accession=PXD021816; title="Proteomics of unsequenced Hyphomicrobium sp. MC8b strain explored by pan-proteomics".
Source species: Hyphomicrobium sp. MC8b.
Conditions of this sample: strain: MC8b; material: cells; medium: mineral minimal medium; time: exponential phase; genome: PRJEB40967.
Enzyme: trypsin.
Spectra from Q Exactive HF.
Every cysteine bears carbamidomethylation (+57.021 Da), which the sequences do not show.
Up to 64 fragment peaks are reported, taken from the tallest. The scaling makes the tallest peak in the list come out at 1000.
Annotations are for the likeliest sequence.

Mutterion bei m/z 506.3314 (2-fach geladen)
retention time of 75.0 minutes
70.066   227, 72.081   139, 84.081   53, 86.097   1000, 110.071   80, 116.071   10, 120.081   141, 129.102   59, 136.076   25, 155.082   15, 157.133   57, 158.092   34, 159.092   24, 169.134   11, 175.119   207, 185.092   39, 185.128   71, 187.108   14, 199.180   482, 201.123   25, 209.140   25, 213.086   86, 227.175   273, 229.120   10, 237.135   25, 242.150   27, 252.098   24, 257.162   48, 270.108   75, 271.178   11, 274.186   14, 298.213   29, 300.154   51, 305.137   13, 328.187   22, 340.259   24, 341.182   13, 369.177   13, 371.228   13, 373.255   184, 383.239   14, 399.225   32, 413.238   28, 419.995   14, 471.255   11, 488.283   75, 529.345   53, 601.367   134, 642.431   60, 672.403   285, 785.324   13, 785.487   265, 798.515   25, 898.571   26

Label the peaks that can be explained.
175.119: y1 | 274.186: y2 | 373.255: y3 | 488.283: y4 | 601.367: y5 | 672.403: y6 | 785.487: y7 | 898.571: y8 | 227.175: b2 | 340.259: b3 | 158.092: y1-NH3 | 257.162: y2-NH3 | 471.255: y4-NH3 | 199.180: a2 | 157.133: int. IA-CO | 185.128: int. IA | 201.123: int. ID-CO | 229.120: int. ID | 298.213: int. LIA | 300.154: int. AID | 328.187: int. IDV | 399.225: int. AIDV | 413.238: int. IAID | 72.081: immonium V | 86.097: immonium L/I

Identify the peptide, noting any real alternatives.
LLIAIDVVR - 0.99